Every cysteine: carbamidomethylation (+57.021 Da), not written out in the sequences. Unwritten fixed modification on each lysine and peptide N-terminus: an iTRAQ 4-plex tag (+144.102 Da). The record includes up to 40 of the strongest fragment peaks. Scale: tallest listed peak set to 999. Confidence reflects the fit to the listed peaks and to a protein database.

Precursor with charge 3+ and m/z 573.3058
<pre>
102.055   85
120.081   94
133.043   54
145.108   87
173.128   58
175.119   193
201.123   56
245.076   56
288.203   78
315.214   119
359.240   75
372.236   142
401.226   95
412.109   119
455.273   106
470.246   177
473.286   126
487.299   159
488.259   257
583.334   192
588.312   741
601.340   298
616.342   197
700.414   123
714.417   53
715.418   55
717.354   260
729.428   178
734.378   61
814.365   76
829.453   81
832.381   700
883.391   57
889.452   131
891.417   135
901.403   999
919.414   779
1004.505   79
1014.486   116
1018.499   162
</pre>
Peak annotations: 601.340 is b5, 488.259 is b4, 616.342 is y5, 175.119 is y1, 583.334 is b5-H2O, 729.428 is y6, 470.246 is b4-H2O, 1018.499 is y8, 487.299 is y4, 889.452 is y7, 700.414 is b6, 401.226 is b3, 145.108 is whole tag, 102.055 is imm. E, 829.453 is b7, 288.203 is y2, 359.240 is y3, 133.043 is imm. C(cam)
Peptide candidates:
1. AGQSLVECLEQALR, 99%
Formula: C69[13C]3H124N21[15N]O24S | Intensity explained: 34% | Cleavages seen: 11 of 13 | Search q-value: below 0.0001 | Neutral mass: 1716.896 Da | Residues whose order the peaks leave open: A1-Q3

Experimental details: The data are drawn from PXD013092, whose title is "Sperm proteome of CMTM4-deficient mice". Sample organism: Mus musculus. Conditions of this sample: material: sperm; itraq mix: Cmtm4 knockout and wild type. Digested with trypsin. Recorded on Q Exactive.